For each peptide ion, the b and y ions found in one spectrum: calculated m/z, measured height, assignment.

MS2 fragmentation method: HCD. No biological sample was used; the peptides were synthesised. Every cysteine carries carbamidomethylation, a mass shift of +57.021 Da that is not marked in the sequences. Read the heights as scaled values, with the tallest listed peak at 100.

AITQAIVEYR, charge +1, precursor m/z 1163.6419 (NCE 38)
175.1190; 65 y1
185.1284; 57 b2
286.1761; 24 b3
338.1823; 100 y2
414.2347; 51 b4
485.2718; 94 b5
566.2933; 11 y4
598.3559; 13 b6
679.3774; 7 y5
697.4243; 3 b7
750.4145; 8 y6
878.4730; 4 y7
979.5208; 2 y8

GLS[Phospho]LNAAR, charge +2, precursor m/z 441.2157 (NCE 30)
171.1128; 11 b2
175.1190; 12 y1
216.1217; 1 y4++
246.1561; 10 y2
317.1932; 29 y3
338.1112; 5 b3
431.2361; 100 y4
544.3202; 29 y5
711.3185; 18 y6

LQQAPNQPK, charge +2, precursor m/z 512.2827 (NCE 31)
147.1128; 1 y1
242.1499; 75 b2
244.1656; 21 y2
292.1635; 10 y5++
327.6821; 2 y6++
370.2085; 19 b3
372.2242; 5 y3
391.7114; 2 y7++
441.2456; 8 b4
455.7407; 5 y8++
486.2671; 6 y4
583.3198; 83 y5
654.3569; 57 y6
780.3999; 2 b7
782.4155; 100 y7
910.4741; 3 y8

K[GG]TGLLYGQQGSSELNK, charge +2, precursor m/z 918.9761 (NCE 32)
147.1128; 10 y1
261.1557; 40 y2
344.1928; 23 b2
374.2398; 22 y3
401.2143; 10 b3
503.2824; 12 y4
514.2984; 36 b4
590.3144; 20 y5
627.3824; 36 b5
677.3464; 18 y6
734.3679; 56 y7
790.4457; 23 b6
847.4672; 6 b7
862.4265; 26 y8
975.5258; 8 b8
990.4850; 8 y9
1047.5065; 100 y10
1160.6058; 3 b10
1210.5698; 90 y11
1323.6539; 59 y12
1334.6699; 3 b12
1436.7380; 6 y13
1463.7125; 5 b13
1493.7594; 40 y14
1576.7965; 4 b14
1594.8071; 11 y15

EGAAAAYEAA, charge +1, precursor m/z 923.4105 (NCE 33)
161.0921; 13 y2
187.0713; 11 b2
258.1085; 61 b3
290.1347; 9 y3
329.1456; 67 b4
400.1827; 100 b5
471.2198; 98 b6
524.2351; 6 y5
634.2831; 37 b7
763.3257; 22 b8

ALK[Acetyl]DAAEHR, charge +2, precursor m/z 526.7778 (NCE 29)
175.1190; 15 y1
185.1284; 17 b2
312.1779; 25 y2
355.2340; 27 b3
371.1925; 2 b7++
434.7172; 89 y7++
441.2205; 13 y3
470.2609; 7 b4
491.2592; 32 y8++
512.2576; 22 y4
541.2980; 3 b5
583.2947; 42 y5
612.3351; 2 b6
698.3217; 100 y6
741.3777; 2 b7
868.4272; 66 y7
878.4366; 4 b8

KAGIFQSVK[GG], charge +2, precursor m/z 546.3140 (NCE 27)
200.1394; 4 b2
261.1557; 100 y1
360.2242; 15 y2
370.2449; 16 b4
447.2562; 20 y3
517.3133; 9 b5
575.3148; 6 y4
645.3719; 15 b6
722.3832; 12 y5
732.4039; 12 b7
831.4723; 78 b8
835.4672; 3 y6
892.4887; 9 y7
963.5258; 5 y8

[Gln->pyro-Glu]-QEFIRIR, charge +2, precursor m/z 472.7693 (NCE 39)
175.1190; 100 y1
241.0819; 19 b2
279.1977; 10 y4++
288.2030; 52 y2
352.7319; 36 y5++
388.1503; 18 b3
417.2532; 8 y6++
444.3041; 5 y3
501.2344; 3 b4
557.3882; 2 y4
657.3355; 31 b5
770.4196; 3 b6

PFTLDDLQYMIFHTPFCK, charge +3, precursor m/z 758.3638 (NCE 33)
147.1128; 22 y1
245.1284; 68 b2
307.1435; 42 y2
346.1761; 33 b3
395.1892; 10 y6++
454.2119; 12 y3
468.7234; 7 y7++
525.2655; 5 y8++
551.2646; 100 y4
574.2871; 10 b5
590.7857; 5 y9++
652.3123; 43 y5
672.3174; 10 y10++
689.3141; 20 b6
736.3467; 3 y11++
789.3712; 35 y6
792.8887; 4 y12++
802.3981; 7 b7
850.4022; 7 y13++
907.9156; 9 y14++
936.4396; 48 y7
964.4577; 6 y15++
1014.9815; 12 y16++
1049.5237; 27 y8
1088.5157; 4 y17++
1093.5200; 8 b9
1180.5642; 25 y9
1343.6276; 25 y10
1471.6860; 4 y11

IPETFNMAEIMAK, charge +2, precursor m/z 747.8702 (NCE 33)
147.1128; 28 y1
211.1441; 23 b2
218.1499; 36 y2
340.1867; 12 b3
349.1904; 33 y3
441.2344; 6 b4
462.2745; 26 y4
588.3028; 2 b5
591.3171; 15 y5
662.3542; 30 y6
691.3282; 100 y12++
702.3457; 4 b6
793.3947; 21 y7
833.3862; 4 b7
904.4233; 3 b8
907.4376; 32 y8
1033.4659; 20 b9
1054.5060; 28 y9
1146.5499; 5 b10
1155.5537; 51 y10
1284.5963; 33 y11
1381.6490; 12 y12

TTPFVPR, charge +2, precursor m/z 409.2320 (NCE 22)
203.1026; 13 b2
272.1717; 2 y2
308.1843; 100 y5++
358.7081; 2 y6++
371.2401; 5 y3
518.3085; 8 y4
615.3613; 44 y5

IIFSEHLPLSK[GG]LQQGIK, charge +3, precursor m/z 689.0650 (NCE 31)
147.1128; 14 y1
227.1754; 33 b2
260.1969; 4 y2
317.2183; 7 y3
374.2438; 3 b3
445.2769; 6 y4
469.2607; 2 b8++
508.2984; 2 y8++
573.3355; 10 y5
613.3668; 7 y10++
669.9088; 5 y11++
686.4196; 13 y6
727.3774; 13 b6
738.4383; 9 y12++
802.9596; 3 y13++
840.4614; 9 b7
846.4756; 19 y14++
920.0098; 100 y15++
976.5518; 23 y16++
1015.5895; 13 y8
1050.5983; 5 b9
1225.7263; 50 y10
1338.8103; 4 y11